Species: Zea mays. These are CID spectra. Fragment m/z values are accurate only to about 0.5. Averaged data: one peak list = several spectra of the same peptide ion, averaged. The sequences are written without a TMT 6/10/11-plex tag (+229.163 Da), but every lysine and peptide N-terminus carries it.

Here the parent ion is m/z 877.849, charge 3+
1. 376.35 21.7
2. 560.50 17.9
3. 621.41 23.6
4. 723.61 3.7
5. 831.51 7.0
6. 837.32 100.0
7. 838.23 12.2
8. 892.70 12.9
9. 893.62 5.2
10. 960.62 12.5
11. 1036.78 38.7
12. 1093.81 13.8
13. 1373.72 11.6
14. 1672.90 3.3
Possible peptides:
  VLGAFLEGGSPDENKVIAK	0.60
  other	0.40
Assignments:
376.35	y1+
560.50	y3+
1672.90	y12+
837.32	y12++
1036.78	b16++
892.70	y13-H2O++